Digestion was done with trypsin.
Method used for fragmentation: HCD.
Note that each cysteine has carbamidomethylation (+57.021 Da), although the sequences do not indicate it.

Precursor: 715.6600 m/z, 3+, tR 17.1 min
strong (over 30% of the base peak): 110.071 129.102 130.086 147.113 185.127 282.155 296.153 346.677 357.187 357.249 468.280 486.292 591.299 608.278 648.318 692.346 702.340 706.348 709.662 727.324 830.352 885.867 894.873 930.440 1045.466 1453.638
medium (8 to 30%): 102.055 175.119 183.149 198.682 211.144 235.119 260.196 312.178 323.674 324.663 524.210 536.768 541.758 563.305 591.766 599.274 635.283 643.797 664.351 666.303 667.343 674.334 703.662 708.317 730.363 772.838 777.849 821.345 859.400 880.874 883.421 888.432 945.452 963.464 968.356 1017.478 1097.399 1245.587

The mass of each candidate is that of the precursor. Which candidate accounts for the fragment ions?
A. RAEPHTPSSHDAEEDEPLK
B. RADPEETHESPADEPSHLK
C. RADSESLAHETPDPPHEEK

A = RAEPHTPSSHDAEEDEPLK. The b and y ion matches total 25 for A, 2 for B and 2 for C.

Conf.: probable, 90%
Labelled peaks: {"immonium E": 102.055, "immonium H": 110.071, "y1-H2O": 129.102, "y1-NH3": 130.086, "y1": 147.113, "internal PL-CO": 183.149, "internal PL": 211.144, "internal PH": 235.119, "y2": 260.196, "b5²⁺": 296.153, "b6²⁺": 346.677, "b3": 357.187, "y3": 357.249, "y4-H2O": 468.280, "y4": 486.292, "internal PSSHD": 524.210, "b10-H2O²⁺": 541.758, "a5": 563.305, "b5": 591.299, "y10²⁺": 591.766, "b11-H2O²⁺": 599.274, "b11²⁺": 608.278, "y11²⁺": 635.283, "b12²⁺": 643.797, "a6": 664.351, "b6-H2O": 674.334, "b6": 692.346, "b13²⁺": 708.317, "prec-H2O³⁺": 709.662, "y13²⁺": 727.324, "y6": 730.363, "b14²⁺": 772.838, "y14²⁺": 777.849, "b15-H2O²⁺": 821.345, "b15²⁺": 830.352, "y7": 859.400, "b16-H2O²⁺": 885.867, "b16²⁺": 894.873, "y8": 930.440, "b9-H2O": 945.452, "b9": 963.464, "y9": 1045.466, "y13": 1453.638}